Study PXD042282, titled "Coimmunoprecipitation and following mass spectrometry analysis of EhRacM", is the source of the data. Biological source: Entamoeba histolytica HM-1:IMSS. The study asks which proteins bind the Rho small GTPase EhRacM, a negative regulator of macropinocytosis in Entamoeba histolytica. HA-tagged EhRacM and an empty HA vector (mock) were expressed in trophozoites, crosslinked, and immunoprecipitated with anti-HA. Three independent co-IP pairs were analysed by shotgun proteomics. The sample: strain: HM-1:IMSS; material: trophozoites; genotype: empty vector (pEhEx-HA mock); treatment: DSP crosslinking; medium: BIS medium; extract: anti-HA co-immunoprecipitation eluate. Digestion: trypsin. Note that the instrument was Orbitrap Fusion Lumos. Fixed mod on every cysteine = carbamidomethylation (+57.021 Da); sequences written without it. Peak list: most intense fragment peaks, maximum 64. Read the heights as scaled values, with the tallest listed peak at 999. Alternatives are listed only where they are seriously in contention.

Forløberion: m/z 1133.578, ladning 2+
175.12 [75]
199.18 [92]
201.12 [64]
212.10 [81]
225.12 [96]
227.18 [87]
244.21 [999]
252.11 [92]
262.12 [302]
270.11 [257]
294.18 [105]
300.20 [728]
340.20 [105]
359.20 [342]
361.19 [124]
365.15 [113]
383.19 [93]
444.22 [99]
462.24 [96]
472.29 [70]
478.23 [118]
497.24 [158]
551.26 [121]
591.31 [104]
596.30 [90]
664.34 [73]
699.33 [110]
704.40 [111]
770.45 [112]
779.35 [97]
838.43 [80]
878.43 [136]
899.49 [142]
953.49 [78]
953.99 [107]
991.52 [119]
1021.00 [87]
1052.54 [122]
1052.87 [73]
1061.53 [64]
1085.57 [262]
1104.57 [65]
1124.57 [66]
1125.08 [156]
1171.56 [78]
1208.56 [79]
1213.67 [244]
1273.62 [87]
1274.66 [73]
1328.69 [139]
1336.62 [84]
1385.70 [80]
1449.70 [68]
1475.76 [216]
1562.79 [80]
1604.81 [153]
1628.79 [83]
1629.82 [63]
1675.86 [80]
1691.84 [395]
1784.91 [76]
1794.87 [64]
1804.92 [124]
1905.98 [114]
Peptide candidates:
1) FNVTLSEFDKWEANLLPSR, probability 0.99
Chemical formula: C104H156N26O31 | Matched intensity: 38% | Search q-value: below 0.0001 | Source protein: 40S ribosomal protein S15a, putative (EHI_073600, C4LXM0)
Fragment matches: 1691.84 -> y14, 359.20 -> y3, 262.12 -> b2, 1085.57 -> y9, 1213.67 -> y10, 1475.76 -> y12, 1125.08 -> prec-NH3++, 1604.81 -> y13, 899.49 -> y8, 1328.69 -> y11, 361.19 -> b3, 1804.92 -> y15, 1905.98 -> y16, 770.45 -> y7, 953.99 -> y16++ isotope, 444.22 -> b4-H2O, 462.24 -> b4, 953.49 -> y16++, 175.12 -> y1, 472.29 -> y4, 1124.57 -> prec-H2O++, 1794.87 -> b15